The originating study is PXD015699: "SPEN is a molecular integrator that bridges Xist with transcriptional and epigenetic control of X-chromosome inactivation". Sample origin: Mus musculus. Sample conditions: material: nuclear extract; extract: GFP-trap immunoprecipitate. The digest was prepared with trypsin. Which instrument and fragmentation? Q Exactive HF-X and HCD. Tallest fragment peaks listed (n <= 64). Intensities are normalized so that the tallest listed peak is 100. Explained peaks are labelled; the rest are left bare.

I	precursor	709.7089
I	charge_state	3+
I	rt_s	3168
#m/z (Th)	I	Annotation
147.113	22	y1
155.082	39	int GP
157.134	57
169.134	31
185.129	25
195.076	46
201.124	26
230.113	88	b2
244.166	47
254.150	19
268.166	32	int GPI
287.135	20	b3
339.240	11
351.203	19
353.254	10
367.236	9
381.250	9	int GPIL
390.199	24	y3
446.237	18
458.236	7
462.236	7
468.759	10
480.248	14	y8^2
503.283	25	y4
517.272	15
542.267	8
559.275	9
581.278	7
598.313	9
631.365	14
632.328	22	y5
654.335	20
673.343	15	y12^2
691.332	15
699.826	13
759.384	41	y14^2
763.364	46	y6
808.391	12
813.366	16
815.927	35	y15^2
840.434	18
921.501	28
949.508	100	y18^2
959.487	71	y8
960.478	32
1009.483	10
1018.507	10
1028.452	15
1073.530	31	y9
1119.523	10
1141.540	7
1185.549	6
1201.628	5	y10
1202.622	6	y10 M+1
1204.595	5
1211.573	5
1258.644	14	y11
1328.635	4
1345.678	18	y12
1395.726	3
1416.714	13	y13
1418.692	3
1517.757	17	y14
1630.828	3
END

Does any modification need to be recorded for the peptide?
Negative.

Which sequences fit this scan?
TQGPILTASGKNPVMELNEK
Probability: 99%
Next best: none in contention